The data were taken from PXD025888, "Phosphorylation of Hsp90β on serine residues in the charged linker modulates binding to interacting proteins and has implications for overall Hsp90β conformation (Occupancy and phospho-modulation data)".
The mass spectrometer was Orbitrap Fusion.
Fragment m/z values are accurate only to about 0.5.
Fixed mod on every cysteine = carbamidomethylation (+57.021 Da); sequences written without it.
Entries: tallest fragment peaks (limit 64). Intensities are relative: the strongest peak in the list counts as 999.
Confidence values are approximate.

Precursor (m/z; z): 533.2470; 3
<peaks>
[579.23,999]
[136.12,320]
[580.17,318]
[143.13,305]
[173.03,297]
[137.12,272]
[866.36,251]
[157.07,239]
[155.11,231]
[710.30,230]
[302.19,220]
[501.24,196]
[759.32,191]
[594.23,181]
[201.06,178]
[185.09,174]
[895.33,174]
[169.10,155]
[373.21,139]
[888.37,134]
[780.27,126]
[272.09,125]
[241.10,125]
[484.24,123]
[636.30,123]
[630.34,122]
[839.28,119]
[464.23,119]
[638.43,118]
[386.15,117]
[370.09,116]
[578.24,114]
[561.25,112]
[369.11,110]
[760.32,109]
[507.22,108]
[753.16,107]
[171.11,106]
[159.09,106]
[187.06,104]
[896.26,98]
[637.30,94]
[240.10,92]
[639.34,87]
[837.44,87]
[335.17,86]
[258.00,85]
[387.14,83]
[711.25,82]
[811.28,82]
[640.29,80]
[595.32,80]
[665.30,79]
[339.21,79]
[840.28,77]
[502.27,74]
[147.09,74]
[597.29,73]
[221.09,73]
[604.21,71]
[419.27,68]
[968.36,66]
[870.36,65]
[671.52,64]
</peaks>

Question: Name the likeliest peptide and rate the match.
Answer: R[+10.0083]PAEDMEEEQAFK[+8.0142], 99%

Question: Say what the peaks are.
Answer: y1 = 155.11 | y3²⁺ = 187.06 | y2 = 302.19 | b3 = 335.17 | y3 = 373.21 | b4 = 464.23 | y4-NH3 = 484.24 | y4 = 501.24 | y4 13C = 502.27 | b5-H2O = 561.25 | b5 = 579.23 | b5 13C = 580.17 | b10-H2O²⁺ = 604.21 | y5 = 630.34 | b6 = 710.30 | b6 13C = 711.25 | y6 = 759.32 | y6 13C = 760.32 | b7 = 839.28 | b7 13C = 840.28 | y7-H2O = 870.36 | y7 = 888.37 | b8 = 968.36